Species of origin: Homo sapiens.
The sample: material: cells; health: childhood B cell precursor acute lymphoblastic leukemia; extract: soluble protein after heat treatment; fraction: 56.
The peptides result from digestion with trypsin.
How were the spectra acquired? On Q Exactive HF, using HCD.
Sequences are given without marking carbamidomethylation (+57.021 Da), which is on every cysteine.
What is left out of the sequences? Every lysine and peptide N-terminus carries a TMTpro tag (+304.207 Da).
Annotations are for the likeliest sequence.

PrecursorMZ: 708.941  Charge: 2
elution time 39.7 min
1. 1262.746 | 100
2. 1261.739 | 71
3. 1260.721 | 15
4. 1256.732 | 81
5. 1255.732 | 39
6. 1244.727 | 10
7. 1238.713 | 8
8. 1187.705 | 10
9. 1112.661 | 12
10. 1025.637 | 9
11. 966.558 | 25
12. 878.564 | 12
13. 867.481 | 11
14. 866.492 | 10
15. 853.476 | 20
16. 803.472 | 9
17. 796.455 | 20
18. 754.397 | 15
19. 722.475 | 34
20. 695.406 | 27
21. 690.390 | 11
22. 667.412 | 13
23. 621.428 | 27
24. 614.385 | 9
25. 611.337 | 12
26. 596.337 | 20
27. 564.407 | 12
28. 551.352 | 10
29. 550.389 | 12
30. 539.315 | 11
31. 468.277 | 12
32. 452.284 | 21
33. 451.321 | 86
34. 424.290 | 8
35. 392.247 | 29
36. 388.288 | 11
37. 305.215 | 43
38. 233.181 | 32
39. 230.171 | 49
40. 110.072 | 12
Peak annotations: 451.321 [y1], 305.215 [tag ion], 621.428 [y3], 966.558 [b6], 853.476 [b5], 596.337 [b2], 796.455 [b4], 468.277 [b1], 564.407 [y2]
Plausible peptides: {"YQSLGIK": "medium"}
Precursor neutral mass: 1415.867 Da